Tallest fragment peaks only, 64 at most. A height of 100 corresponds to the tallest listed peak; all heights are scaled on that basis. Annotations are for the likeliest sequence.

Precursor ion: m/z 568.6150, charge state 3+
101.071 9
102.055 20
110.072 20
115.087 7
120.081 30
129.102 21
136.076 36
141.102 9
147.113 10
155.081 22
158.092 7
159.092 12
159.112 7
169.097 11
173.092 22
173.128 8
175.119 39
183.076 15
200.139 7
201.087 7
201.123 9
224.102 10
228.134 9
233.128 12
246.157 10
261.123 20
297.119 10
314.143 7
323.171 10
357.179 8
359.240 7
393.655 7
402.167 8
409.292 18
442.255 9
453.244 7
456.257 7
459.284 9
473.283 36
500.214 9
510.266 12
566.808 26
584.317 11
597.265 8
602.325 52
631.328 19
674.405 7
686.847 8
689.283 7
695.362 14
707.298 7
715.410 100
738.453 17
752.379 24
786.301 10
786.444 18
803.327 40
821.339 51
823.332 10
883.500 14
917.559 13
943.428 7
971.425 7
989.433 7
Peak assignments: [(101.071, "imm. Q"), (102.055, "a1"), (141.102, "internal PA-CO"), (158.092, "y1-NH3"), (169.097, "internal PA"), (173.092, "a2"), (175.119, "y1"), (183.076, "b2-H2O"), (200.139, "internal IN-CO"), (201.087, "b2"), (228.134, "internal IN"), (246.157, "y2"), (297.119, "b3-H2O"), (314.143, "internal ANQ"), (357.179, "internal LEN"), (359.240, "y3"), (442.255, "y8++"), (456.257, "y4-NH3"), (473.283, "y4"), (584.317, "y5-H2O"), (602.325, "y5"), (631.328, "y11++"), (686.847, "y12-NH3++"), (689.283, "b6-H2O"), (695.362, "y12++"), (707.298, "b6"), (715.410, "y6"), (752.379, "y13++"), (786.444, "y7"), (803.327, "b7-H2O"), (821.339, "b7"), (883.500, "y8"), (971.425, "b9-H2O"), (989.433, "b9")]
Candidates, best first:
* EANQEINPALENLAR plus a sodium ion in place of a proton (+21.982 Da), site not determined (0.90)
Source protein: ATP-dependent RNA helicase p62 (Rm62, P19109)
Residues: 651-665
Observed mass: 1702.823 Da

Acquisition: The biological material was derived from Drosophila melanogaster. Proteins were subjected to digestion with trypsin. Precursors were fragmented using HCD; instrument: Q Exactive.